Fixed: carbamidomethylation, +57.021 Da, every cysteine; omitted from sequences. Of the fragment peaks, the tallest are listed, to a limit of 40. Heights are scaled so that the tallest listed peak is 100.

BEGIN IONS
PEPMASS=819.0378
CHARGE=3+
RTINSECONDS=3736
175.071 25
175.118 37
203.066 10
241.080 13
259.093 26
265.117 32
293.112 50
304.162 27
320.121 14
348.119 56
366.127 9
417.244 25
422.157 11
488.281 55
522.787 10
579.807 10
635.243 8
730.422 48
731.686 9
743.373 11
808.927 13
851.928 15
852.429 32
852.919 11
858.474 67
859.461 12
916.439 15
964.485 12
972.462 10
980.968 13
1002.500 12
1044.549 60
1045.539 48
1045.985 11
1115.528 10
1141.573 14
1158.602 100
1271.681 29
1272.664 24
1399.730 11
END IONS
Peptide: DSYEEESTDQINWQK[+114.0429]ALER, probability 99%
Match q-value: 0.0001; Neutral mass: 2454.092 Da
Peak labels: 175.071 [a2] | 175.118 [y1] | 203.066 [b2] | 241.080 [EE-H2O internal] | 259.093 [EE internal] | 265.117 [YE-CO internal] | 293.112 [YE internal] | 304.162 [y2] | 348.119 [b3-H2O] | 366.127 [b3] | 417.244 [y3] | 422.157 [YEE internal] | 488.281 [y4] | 522.787 [y7²⁺] | 579.807 [y8²⁺] | 730.422 [y5] | 851.928 [y13²⁺] | 858.474 [y6] | 916.439 [y14²⁺] | 972.462 [y15-NH3²⁺] | 980.968 [y15²⁺] | 1044.549 [y7] | 1141.573 [y8-NH3] | 1158.602 [y8] | 1271.681 [y9] | 1399.730 [y10]

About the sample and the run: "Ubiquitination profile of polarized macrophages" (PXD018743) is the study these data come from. The material is from Mus musculus. Urea lysis, DTT reduction, iodoacetamide alkylation, trypsin digestion, C18 desalting, K-ε-GG antibody enrichment (PTMScan); nanoLC on 30 cm C18 column, Q Exactive Plus data-dependent top 10, positive mode. Sample details: material: macrophages; treatment: lipopolysaccharide; extract: K-ε-GG ubiquitin remnant peptide enrichment. Protease: trypsin. Fragmentation method: HCD.